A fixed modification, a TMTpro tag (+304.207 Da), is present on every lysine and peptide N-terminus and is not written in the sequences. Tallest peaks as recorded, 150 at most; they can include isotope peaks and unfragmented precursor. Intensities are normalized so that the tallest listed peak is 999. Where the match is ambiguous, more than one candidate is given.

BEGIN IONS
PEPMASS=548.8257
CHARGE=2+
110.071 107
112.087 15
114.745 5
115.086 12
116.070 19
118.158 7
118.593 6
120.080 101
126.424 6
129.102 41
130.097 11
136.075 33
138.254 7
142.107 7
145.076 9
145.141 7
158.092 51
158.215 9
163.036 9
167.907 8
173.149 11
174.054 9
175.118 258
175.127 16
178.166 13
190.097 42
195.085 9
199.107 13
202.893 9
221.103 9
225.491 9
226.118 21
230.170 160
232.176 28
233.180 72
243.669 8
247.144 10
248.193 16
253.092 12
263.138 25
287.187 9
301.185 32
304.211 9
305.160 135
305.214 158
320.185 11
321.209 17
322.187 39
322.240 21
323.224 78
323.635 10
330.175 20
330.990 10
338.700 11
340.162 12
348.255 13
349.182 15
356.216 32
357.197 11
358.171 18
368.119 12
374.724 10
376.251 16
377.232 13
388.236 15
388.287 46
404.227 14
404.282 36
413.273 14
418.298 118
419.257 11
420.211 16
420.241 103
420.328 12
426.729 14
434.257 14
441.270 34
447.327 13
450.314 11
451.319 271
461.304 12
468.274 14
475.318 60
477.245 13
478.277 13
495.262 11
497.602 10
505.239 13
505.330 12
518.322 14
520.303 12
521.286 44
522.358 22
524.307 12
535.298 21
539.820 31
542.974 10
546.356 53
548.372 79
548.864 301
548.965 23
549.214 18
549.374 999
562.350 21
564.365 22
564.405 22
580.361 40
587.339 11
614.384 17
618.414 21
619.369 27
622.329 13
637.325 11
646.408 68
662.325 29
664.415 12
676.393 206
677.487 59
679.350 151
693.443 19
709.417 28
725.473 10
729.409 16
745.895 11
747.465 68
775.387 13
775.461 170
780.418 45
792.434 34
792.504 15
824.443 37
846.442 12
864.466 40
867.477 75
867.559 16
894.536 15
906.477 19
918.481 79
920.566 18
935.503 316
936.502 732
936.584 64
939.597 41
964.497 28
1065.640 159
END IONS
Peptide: IGSGGVFR
Match confidence: almost certain, 99%
Modifications: only the fixed ones | Intensity explained: 24% | Bond coverage: 7 of 7 | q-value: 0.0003 | Neutral mass: 1095.637 Da | Residues the ladder does not order: none
Assigned peaks:
175.118,y1+
676.393,b5+
775.461,b6+
305.214,cleaved tag
679.350,y7+
305.160,y2-NH3+
418.298,b1+
120.080,immonium F
747.465,a6+
475.318,b2+
158.092,y1-NH3+
322.187,y2+
539.820,precursor-H2O++
662.325,y7-NH3+
619.369,b4+
535.298,y5+
562.350,b3+
112.087,immonium R-NH3
404.227,y3-NH3+
622.329,y6+
478.277,y4+
447.327,a2+

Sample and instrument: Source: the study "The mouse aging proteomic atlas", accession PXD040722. Taxonomy: Mus musculus. Experimental condition: strain: C57BL/6J; genotype: wild type; mixed in run: ages 6, 15, 24 and 30 months. The peptides come from proteins digested with trypsin. Tandem mass spectra were obtained on Orbitrap Fusion Lumos.